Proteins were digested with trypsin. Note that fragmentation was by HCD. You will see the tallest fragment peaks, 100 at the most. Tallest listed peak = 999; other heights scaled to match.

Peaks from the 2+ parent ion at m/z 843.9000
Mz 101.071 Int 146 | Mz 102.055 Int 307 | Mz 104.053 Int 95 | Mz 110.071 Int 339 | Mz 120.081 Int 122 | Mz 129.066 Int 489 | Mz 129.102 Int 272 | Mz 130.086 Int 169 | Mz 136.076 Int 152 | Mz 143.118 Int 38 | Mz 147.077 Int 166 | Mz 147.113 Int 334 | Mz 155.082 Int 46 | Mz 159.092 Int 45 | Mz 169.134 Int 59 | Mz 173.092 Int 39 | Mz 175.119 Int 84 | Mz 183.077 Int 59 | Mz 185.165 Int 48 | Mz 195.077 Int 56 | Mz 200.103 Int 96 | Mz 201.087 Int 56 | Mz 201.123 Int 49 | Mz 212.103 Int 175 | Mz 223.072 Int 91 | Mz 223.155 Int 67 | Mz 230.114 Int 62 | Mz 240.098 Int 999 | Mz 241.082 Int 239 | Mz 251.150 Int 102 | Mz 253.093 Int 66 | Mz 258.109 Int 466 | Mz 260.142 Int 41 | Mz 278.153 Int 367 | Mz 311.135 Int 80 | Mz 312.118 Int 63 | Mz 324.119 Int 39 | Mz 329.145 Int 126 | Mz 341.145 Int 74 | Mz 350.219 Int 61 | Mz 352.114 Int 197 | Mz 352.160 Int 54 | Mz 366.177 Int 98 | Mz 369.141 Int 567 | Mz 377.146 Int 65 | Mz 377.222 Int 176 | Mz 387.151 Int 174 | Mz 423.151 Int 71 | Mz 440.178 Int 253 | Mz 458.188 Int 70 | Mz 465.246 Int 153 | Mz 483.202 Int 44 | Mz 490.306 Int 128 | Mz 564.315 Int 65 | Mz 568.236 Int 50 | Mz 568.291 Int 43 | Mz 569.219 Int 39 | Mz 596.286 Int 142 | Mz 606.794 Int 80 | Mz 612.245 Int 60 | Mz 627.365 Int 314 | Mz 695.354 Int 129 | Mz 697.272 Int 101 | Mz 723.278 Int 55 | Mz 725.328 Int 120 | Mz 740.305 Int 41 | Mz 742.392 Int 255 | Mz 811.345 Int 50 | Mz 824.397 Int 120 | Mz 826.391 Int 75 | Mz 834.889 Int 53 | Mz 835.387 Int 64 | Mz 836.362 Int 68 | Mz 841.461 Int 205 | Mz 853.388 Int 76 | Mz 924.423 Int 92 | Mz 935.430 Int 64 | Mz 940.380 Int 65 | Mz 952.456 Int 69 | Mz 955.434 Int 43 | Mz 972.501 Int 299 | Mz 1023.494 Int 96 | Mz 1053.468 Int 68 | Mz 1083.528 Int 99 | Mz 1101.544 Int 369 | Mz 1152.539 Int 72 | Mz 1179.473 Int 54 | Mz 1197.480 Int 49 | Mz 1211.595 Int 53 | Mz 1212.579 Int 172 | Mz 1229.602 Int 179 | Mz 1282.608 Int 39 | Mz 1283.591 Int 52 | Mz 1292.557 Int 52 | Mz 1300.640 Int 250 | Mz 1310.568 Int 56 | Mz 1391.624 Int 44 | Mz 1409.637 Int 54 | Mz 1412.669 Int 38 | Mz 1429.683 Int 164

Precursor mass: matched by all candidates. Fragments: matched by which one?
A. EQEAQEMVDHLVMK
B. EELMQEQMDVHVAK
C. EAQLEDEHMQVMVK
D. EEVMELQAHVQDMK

The answer is A. The number of matched b and y ions is 18 for A, 1 for B, 5 for C and 3 for D.

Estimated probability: 99%
Marked peaks: 147.113 (y1) | 278.153 (y2) | 377.222 (y3) | 490.306 (y4) | 627.365 (y5) | 742.392 (y6) | 841.461 (y7) | 972.501 (y8) | 1101.544 (y9) | 1229.602 (y10) | 1300.640 (y11) | 1429.683 (y12) | 258.109 (b2) | 387.151 (b3) | 458.188 (b4) | 1197.480 (b10) | 1310.568 (b11) | 1409.637 (b12) | 129.102 (y1-H2O) | 130.086 (y1-NH3) | 260.142 (y2-H2O) | 1083.528 (y9-H2O) | 1211.595 (y10-H2O) | 1212.579 (y10-NH3) | 606.794 (y10-NH3(2+)) | 240.098 (b2-H2O) | 241.082 (b2-NH3) | 369.141 (b3-H2O) | 440.178 (b4-H2O) | 568.236 (b5-H2O) | 569.219 (b5-NH3) | 1179.473 (b10-H2O) | 1292.557 (b11-H2O) | 1391.624 (b12-H2O) | 102.055 (a1) | 230.114 (a2) | 834.889 (precursor-H2O(2+)) | 835.387 (precursor-NH3(2+)) | 173.092 (internal EA-CO) | 183.077 (internal EA-H2O) | 200.103 (internal AQ) | 201.087 (internal EA) | 223.155 (internal HL-CO) | 251.150 (internal HL) | 253.093 (internal DH) | 311.135 (internal QEA-H2O) | 329.145 (internal QEA) | 350.219 (internal HLV) | 352.160 (internal VDH) | 366.177 (internal DHL) | 465.246 (internal VDHL) | 483.202 (internal MVDH) | 101.071 (Imm-Q) | 104.053 (Imm-M) | 110.071 (Imm-H)